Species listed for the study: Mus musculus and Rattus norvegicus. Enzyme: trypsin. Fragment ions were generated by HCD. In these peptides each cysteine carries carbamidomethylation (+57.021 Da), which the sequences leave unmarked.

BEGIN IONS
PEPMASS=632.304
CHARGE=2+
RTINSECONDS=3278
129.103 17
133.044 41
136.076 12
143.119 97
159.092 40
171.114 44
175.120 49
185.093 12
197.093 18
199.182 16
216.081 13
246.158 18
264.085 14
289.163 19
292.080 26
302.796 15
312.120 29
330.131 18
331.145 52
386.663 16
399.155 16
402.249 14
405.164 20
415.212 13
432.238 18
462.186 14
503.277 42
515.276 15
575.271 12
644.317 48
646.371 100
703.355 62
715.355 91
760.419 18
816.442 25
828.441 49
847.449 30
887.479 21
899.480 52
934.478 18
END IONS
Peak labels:
* 175.12 = y1+
* 289.16 = y2+
* 402.25 = y3+
* 646.37 = y5+
* 760.42 = y6+
* 847.45 = y7+
* 934.48 = y8+
* 330.13 = b3+
* 197.09 = b2-H2O+
* 312.12 = b3-H2O+
* 399.16 = b4-H2O+
Best match: (+27.99)-VSDSSNPFLNR (confidence 90%)
PTMs: formylation on the N-terminus; Bonds covered: 7 of 10; Observed mass: 1262.593 Da; Stretches of unproven order: V1-D3, P7-F8